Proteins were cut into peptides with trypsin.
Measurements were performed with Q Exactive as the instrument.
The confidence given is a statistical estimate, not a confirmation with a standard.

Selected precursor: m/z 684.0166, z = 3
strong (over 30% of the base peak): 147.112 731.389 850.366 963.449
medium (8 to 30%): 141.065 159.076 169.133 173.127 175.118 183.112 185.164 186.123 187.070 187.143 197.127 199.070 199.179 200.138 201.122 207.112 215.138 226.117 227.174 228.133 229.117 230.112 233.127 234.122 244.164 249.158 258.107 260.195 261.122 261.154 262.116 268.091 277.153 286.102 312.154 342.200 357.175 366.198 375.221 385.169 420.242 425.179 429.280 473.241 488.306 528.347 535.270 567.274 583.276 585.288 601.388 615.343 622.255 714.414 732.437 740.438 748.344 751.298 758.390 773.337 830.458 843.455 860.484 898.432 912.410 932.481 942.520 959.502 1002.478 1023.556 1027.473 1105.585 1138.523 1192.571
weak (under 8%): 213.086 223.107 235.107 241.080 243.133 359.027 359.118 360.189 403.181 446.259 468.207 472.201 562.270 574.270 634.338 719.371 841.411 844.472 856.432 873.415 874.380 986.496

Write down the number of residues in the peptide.
Residue count: 17.

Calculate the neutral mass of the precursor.
A neutral mass of 2049.028 Da follows from (m/z − 1.00728) × 3.

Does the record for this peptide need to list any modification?
No, none.

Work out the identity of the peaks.
y1 +K 147.112
y2 +I 260.195
y3 +D 375.221
y4 +L 488.306
y5 +L 601.388
y7 +QM 860.484
y8 +Y 1023.556
y15²⁺ 932.481
b2 +AD 187.070
b8 898.432
b9 +E 1027.473
y6-H2O 714.414
y7-NH3 843.455
a2 159.076

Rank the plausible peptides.
ADLERQGQEYQMLLDIK (confidence 0.99)

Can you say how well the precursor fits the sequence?
m/z calculated: 684.0140. Resulting error: +3.8 ppm.

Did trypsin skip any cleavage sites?
Missed cleavages: 1; C-terminal to R5.